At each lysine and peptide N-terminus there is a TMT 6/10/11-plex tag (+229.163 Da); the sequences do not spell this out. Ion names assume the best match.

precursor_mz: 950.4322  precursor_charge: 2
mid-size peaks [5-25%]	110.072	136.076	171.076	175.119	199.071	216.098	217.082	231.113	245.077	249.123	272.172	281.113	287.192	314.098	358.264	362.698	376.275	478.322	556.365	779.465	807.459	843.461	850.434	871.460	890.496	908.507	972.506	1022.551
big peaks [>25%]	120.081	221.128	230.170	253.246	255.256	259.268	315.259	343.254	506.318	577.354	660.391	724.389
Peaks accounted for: y2 at 281.113, b1 at 343.254, b2 at 506.318, b3 at 577.354, b4 at 724.389, b5 at 871.460, b6 at 972.506, b4-64 at 660.391, b5-64 at 807.459, b6-64 at 908.507, b7-64 at 1022.551, a1 at 315.259, a2 at 478.322, a5 at 843.461, TD-18 internal at 199.071, TN internal at 216.098, TD internal at 217.082, FT-28 internal at 221.128, FT-18 internal at 231.113, DE internal at 245.077, FT internal at 249.123, immonium F at 120.081, immonium Y at 136.076, whole tag at 230.170
First choice: IYAM[Oxidation]FTNTDESTFD [confident]
PTMs: oxidation on M4
Calculated monoisotopic mass: 1898.8447 Da
Bond coverage: 7 of 13
From protein: Cupin type-1 domain-containing protein (KIW84_024656, A0A9D5BCZ9)
Protein positions: 152-165
Taxon: Pisum sativum
Measured neutral mass: 1898.850 Da
Termini: one end was not made by the enzyme
Order taken from the database: N7-T12, F13-D14

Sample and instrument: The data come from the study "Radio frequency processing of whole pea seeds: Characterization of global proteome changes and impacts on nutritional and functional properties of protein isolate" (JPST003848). The sample was prepared from Lathyrus oleraceus subsp. oleraceus. Proteins were cut into peptides with trypsin. MS used: Q Exactive.